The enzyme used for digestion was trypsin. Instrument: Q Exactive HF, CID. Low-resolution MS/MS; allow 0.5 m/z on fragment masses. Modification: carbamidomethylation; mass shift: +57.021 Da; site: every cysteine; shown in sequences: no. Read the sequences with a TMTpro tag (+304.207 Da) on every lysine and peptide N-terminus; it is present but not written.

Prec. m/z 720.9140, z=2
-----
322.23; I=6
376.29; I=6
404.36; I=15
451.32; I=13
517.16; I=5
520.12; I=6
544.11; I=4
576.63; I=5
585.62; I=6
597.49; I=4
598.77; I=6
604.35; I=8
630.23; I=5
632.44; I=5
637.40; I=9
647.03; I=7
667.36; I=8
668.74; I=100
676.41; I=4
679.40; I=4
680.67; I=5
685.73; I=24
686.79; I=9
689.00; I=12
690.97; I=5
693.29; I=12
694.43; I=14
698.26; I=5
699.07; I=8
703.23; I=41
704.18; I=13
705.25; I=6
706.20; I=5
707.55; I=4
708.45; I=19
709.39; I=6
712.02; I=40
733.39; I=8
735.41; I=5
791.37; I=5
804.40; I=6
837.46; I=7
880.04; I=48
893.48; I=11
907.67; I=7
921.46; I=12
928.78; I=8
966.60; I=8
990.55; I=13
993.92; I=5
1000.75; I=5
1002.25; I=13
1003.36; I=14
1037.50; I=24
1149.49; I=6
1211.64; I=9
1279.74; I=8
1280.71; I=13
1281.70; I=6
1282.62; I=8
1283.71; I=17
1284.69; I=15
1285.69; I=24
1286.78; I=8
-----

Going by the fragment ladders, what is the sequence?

The precursor m/z of 720.9140 at charge 2+ translates to a neutral mass of 1439.813 Da.

From the C-terminus, the y series, with water plus one proton (19.018) as its origin:
y1 451.32: +432.30 = K(+304.21)
y 637.40: +186.08 = maybe W, or A + D, or E + G, or S + V; order not shown
y 708.45: +71.05 = A
y 837.46: +129.01 = E
y 966.60: +129.14 = E
y 1037.50: +70.90 = A
Gap from the last y ion to MH+: 403.32 = V with the terminal +304.21

b ladder (N-terminus first), start = proton (1.007):
b1 404.36: +403.35 = V with the terminal +304.21
b3 604.35: +199.99 = maybe A + E, or L/I + S, or T + V; order not shown
b4 733.39: +129.04 = E
b5 804.40: +71.01 = A
b 990.55: +186.15 = maybe W, or A + D, or E + G, or S + V; order not shown
Final b -> MH+ less water: 432.26 = K(+304.21)

The steps fix VAEEA[186.15 Da]K, where a mass stands for residues that they leave open.

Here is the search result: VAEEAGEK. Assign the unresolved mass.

Gap 186.15 -> GE (186.064)
The whole peptide comes to 1439.812 Da, against 1439.813 measured.

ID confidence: 99%
Explained peaks:
| m/z | ion |
|---|---|
| 451.32 | y1 |
| 637.40 | y3 |
| 708.45 | y4 |
| 837.46 | y5 |
| 966.60 | y6 |
| 1037.50 | y7 |
| 404.36 | b1 |
| 604.35 | b3 |
| 733.39 | b4 |
| 804.40 | b5 |
| 990.55 | b7 |
| 376.29 | a1 |
| 712.02 | precursor-H2O^2 |
| 709.39 | y4 iso1 |